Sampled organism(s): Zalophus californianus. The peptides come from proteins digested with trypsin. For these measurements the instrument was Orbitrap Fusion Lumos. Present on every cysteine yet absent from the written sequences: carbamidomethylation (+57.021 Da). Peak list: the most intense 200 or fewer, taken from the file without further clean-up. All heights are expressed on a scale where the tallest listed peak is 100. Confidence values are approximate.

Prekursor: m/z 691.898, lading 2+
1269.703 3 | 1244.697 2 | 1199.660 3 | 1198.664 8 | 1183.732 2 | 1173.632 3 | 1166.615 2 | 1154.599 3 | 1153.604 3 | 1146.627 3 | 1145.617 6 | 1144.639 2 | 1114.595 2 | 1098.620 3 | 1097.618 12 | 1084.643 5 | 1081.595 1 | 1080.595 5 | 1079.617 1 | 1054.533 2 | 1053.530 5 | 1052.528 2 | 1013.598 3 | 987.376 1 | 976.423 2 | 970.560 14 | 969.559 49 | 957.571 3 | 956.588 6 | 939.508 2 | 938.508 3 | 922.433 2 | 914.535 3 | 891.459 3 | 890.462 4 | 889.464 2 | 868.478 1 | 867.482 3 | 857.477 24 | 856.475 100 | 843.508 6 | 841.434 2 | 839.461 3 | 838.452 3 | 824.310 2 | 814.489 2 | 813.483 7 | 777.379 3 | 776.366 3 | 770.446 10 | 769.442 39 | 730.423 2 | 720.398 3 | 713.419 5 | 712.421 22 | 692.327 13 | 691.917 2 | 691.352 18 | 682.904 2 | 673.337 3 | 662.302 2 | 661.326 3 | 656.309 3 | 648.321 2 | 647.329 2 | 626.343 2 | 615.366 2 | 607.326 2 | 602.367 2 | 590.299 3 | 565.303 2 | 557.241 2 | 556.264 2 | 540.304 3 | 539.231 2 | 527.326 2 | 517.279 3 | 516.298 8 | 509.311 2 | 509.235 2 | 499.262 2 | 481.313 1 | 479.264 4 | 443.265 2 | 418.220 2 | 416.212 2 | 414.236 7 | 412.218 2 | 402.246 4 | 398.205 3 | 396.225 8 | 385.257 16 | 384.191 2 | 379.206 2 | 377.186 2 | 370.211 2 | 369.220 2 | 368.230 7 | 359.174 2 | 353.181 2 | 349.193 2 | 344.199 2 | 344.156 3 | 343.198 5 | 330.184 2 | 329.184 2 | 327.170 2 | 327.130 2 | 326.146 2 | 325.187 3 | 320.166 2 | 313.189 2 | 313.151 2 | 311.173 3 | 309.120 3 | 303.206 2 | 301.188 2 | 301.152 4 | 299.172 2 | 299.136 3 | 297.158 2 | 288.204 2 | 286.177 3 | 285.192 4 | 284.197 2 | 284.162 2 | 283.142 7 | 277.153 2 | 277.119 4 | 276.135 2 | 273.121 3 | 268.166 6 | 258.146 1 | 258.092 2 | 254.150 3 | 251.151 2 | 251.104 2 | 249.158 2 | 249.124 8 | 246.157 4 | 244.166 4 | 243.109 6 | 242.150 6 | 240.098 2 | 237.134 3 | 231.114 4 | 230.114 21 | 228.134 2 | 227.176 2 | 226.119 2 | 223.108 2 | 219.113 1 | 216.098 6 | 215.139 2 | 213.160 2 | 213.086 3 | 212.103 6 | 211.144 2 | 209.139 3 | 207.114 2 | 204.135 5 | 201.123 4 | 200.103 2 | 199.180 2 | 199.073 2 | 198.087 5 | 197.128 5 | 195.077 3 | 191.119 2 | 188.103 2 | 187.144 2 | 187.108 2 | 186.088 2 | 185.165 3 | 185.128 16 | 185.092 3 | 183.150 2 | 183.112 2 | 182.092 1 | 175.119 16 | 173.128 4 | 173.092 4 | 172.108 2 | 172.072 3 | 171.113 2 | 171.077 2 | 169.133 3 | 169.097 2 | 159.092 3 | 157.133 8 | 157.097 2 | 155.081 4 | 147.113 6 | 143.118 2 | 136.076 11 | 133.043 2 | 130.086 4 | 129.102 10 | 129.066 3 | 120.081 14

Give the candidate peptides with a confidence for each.
LATQLSGPVMPIR - 0.99

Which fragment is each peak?
155.081: GP internal | 157.133: a2 | 169.133: PV-CO internal | 173.092: AT internal | 173.128: LS-CO internal | 175.119: y1 | 183.112: LS-H2O internal | 183.150: PI-CO internal | 185.128: b2 | 197.128: PV internal | 201.123: LS internal | 211.144: PI internal | 212.103: TQ-H2O internal | 230.114: TQ internal | 242.150: QL internal | 254.150: GPV internal | 258.146: LSG internal | 268.166: b3-H2O | 283.142: ATQ-H2O internal | 286.177: b3 | 288.204: y2 | 301.152: ATQ internal | 311.173: QLS-H2O internal | 325.187: TQL-H2O internal | 329.184: QLS internal | 343.198: TQL internal | 344.199: TQL internal 13C | 368.230: y3-NH3 | 385.257: y3 | 396.225: b4-H2O | 414.236: b4 | 509.311: b5-H2O | 516.298: y4 | 527.326: b5 | 540.304: y10-H2O++ | 615.366: y5 | 712.421: y6 | 713.419: y6 13C | 769.442: y7 | 770.446: y7 13C | 856.475: y8 | 857.477: y8 13C | 969.559: y9 | 970.560: y9 13C | 1079.617: y10-H2O | 1080.595: y10-NH3 | 1081.595: y10-NH3 13C | 1097.618: y10 | 1098.620: y10 13C | 1198.664: y11 | 1199.660: y11 13C | 1269.703: y12